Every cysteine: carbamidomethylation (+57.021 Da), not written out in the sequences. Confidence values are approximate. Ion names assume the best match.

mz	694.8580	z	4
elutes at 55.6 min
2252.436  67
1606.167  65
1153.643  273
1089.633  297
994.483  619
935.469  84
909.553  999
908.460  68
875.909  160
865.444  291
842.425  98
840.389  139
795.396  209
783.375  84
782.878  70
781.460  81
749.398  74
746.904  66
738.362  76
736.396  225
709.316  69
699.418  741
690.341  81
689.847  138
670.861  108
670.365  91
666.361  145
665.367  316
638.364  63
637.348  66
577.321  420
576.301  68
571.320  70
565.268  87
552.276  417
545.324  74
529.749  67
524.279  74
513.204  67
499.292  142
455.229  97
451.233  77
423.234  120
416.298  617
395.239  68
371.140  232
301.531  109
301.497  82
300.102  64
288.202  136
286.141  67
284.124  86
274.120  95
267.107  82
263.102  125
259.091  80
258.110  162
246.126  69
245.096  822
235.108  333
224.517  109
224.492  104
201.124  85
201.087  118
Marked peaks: y(3) +LRK 416.298, y(6) +PAD 699.418, y(8) +PL 909.553, y(10) +PM(+15.99) 1153.643, y(10)(2+) 577.321, y(11)(2+) +W 670.365, y(13)(2+) +AS 749.398, y(15)(2+) +GE 842.425, b(4) 423.234, b(5) +E 552.276, b(6) +I 665.367, b(7) +A 736.396, b(8) +E 865.444, b(9) +E 994.483, y(10)-CH4SO(2+) 545.324, y(11)-CH4SO(2+) 638.364, a(4) 395.239, a(5) 524.279, precursor-H2O(4+) 690.341, internal AE 201.087, internal PM(+15.99) 245.096, internal SW-CO 246.126, internal GEA 258.110, internal EE 259.091, internal HE 267.107, internal SW 274.120, internal PAD 284.124, internal EVG 286.141, internal AIHE 451.233, internal PM(+15.99)PL 455.229, y(11)(2+) 13C 670.861
Peptide call: TAIHEIAEEVGEASWPM(+15.99)PLPADLRK - 99%
Modified residues: oxidation on M17
Calculated mass: 2775.3902 Da
Mass error: +4.6 ppm
Share of listed intensity explained: 67%
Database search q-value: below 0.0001
Measured neutral mass: 2775.403 Da
Stretches of unproven order: T1-H4, G11-E12, A13-S14, P16-M17, P18-L19, P20-D22, L23-K25

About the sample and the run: Species: Streptomyces peucetius subsp. caesius. The proteins underwent trypsin digestion. The instrument was Q Exactive HF, and the fragmentation method was HCD.